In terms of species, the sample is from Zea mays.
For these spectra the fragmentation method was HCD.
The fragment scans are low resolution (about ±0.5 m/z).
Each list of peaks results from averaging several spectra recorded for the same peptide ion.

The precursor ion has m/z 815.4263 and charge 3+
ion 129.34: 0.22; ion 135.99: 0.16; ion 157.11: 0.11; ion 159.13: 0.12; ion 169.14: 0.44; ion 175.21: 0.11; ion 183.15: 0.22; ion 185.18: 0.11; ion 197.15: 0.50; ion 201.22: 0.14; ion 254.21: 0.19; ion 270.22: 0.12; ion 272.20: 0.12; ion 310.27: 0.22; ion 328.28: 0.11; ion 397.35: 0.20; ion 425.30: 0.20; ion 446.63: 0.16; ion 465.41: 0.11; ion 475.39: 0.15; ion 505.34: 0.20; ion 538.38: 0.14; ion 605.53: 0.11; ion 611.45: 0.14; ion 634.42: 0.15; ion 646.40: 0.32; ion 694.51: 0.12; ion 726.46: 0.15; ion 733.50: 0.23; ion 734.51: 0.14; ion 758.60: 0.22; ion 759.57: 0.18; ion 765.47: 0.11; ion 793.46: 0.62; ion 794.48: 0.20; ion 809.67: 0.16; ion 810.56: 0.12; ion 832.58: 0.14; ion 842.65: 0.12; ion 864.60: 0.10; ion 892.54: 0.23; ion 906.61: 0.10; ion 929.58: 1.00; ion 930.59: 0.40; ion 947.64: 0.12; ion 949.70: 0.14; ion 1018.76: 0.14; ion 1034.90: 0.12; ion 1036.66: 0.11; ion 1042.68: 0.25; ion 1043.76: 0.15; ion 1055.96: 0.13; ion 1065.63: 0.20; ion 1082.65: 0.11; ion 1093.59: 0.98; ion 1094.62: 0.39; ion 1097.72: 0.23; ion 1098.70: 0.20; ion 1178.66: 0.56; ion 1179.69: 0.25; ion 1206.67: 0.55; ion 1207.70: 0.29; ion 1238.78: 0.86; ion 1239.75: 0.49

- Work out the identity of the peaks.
  505.34 = y(4), 634.42 = y(5) +E, 733.50 = y(6) +V, 832.58 = y(7) +V, 929.58 = y(8) +P, 465.41 = y(8)++, 1042.68 = y(9) +L, 1238.78 = y(11) +PV, 1065.63 = y(20)++, 646.40 = b(6), 793.46 = b(7) +F, 397.35 = b(7)++, 892.54 = b(8) +V, 949.70 = b(9) +G, 475.39 = b(9)++, 1036.66 = b(10) +S, 1093.59 = b(11) +G, 1206.67 = b(12) +L, 758.60 = b(15)++ +PVL, 538.38 = b(11)-H2O++, 765.47 = a(7), 809.67 = prec-H2O+++, 159.13 = immonium W, 734.51 = y(6) 13C, 794.48 = b(7) 13C, 930.59 = y(8) 13C, 1043.76 = y(9) 13C, 1094.62 = b(11) 13C, 1207.70 = b(12) 13C, 1239.75 = y(11) 13C

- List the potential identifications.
  RSAEMAFVGSGLPVLPVVEWDGK, probability 0.99

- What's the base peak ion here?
  m/z: 929.58 | Ion: y(8) | Description: the last 8 residues (PVVEWDGK), charge 1+

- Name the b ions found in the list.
  b6, b7, b8, b9, b10, b11, b12 and b15.

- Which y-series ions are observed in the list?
  y4, y5, y6, y7, y8, y9, y11 and y20.

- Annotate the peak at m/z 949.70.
  That peak, m/z 949.70, is b(9): the first 9 residues (RSAEMAFVG), charge 1+.